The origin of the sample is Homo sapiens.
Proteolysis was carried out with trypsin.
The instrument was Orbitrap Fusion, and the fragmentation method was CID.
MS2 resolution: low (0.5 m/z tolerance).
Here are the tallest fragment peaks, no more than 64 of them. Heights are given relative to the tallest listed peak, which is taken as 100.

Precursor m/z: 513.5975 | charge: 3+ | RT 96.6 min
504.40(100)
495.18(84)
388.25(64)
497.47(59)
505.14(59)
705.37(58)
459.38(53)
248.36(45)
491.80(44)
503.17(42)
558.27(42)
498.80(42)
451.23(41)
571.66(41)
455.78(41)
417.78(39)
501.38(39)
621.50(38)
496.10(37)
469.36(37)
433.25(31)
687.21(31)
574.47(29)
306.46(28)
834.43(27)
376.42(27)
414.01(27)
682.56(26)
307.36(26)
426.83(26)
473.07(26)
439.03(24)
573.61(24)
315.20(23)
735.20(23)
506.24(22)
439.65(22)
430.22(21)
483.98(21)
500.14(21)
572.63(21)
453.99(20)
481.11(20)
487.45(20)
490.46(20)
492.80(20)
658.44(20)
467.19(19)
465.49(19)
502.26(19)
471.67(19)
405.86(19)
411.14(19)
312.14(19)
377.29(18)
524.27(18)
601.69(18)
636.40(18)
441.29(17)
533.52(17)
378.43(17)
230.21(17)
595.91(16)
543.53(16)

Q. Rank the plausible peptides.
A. (tmt)-SAWMFEVFHR
Estimated confidence: 99%
Could also be: -

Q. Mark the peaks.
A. {"312.14": "y2", "388.25": "b2", "417.78": "y6++", "426.83": "b5++", "441.29": "y3-H2O", "459.38": "y3", "558.27": "y4", "574.47": "b3", "705.37": "b4", "834.43": "y6"}

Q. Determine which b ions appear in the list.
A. b2, b3, b4 and b5.

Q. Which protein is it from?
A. Ectonucleoside triphosphate diphosphohydrolase 4 (ENTPD4, Q9Y227), residues 493 to 502.

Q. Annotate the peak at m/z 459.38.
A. m/z 459.38 = y3; the last 3 residues (FHR), charge 1+.

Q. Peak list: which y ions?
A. y2, y3, y4 and y6.